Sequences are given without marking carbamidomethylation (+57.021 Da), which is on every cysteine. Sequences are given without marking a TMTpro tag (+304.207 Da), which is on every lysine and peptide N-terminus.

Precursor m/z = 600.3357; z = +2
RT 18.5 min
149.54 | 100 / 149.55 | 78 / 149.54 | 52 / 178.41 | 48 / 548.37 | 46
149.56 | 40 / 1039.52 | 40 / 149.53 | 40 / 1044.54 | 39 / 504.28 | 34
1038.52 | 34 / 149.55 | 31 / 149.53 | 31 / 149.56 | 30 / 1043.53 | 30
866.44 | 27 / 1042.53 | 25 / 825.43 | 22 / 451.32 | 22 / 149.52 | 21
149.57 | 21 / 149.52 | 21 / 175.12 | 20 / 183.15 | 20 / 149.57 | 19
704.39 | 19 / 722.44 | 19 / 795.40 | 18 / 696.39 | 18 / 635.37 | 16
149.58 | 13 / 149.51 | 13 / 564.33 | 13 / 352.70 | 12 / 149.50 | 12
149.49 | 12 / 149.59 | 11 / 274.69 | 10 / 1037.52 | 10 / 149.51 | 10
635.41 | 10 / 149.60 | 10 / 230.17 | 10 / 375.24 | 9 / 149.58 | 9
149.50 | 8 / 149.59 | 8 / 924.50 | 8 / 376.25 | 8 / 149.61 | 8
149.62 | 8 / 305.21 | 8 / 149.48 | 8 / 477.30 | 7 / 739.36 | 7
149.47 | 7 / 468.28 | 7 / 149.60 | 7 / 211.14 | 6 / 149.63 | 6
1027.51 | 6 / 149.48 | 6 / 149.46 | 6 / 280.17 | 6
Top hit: YIDEVTR
How sure: highly likely
Mods: only the fixed ones
Chemical formula: C47[13C]7H87N11[15N]2O17
Cleavages seen: 5 of 6
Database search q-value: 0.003
Source protein: Voltage-dependent calcium channel subunit alpha-2/delta-2 (CACNA2D2, Q9NY47)
Protein's organism: Homo sapiens
Stretches of unproven order: I2-D3
Fragment matches:
149.54 | 100 = ? / 149.55 | 78 = ? / 149.54 | 52 = ? / 178.41 | 48 = ? / 548.37 | 46 = ?
149.56 | 40 = ? / 1039.52 | 40 = ? / 149.53 | 40 = ? / 1044.54 | 39 = ? / 504.28 | 34 = y4
1038.52 | 34 = ? / 149.55 | 31 = ? / 149.53 | 31 = ? / 149.56 | 30 = ? / 1043.53 | 30 = ?
866.44 | 27 = ? / 1042.53 | 25 = ? / 825.43 | 22 = b4 / 451.32 | 22 = ? / 149.52 | 21 = ?
149.57 | 21 = ? / 149.52 | 21 = ? / 175.12 | 20 = y1 / 183.15 | 20 = ? / 149.57 | 19 = ?
704.39 | 19 = ? / 722.44 | 19 = ? / 795.40 | 18 = ? / 696.39 | 18 = b3 / 635.37 | 16 = ?
149.58 | 13 = ? / 149.51 | 13 = ? / 564.33 | 13 = ? / 352.70 | 12 = ? / 149.50 | 12 = ?
149.49 | 12 = ? / 149.59 | 11 = ? / 274.69 | 10 = ? / 1037.52 | 10 = ? / 149.51 | 10 = ?
635.41 | 10 = ? / 149.60 | 10 = ? / 230.17 | 10 = ? / 375.24 | 9 = y3 / 149.58 | 9 = ?
149.50 | 8 = ? / 149.59 | 8 = ? / 924.50 | 8 = b5 / 376.25 | 8 = ? / 149.61 | 8 = ?
149.62 | 8 = ? / 305.21 | 8 = tag ion / 149.48 | 8 = ? / 477.30 | 7 = ? / 739.36 | 7 = ?
149.47 | 7 = ? / 468.28 | 7 = b1 / 149.60 | 7 = ? / 211.14 | 6 = ? / 149.63 | 6 = ?
1027.51 | 6 = ? / 149.48 | 6 = ? / 149.46 | 6 = ? / 280.17 | 6 = ?

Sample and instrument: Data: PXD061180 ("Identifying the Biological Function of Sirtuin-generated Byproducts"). Taxon: Homo sapiens. Sample details: strain: HCT116; material: cell lysate; extract: soluble fraction after 48-58 °C heat gradient; multiplexed treatments: water control, O-acetyl-ADP-ribose, ADP-ribose, nicotinamide, NAD, AMP (1 mM each). The peptides come from proteins digested with trypsin. Instrument used: Orbitrap Fusion Lumos. Fragmentation used: HCD.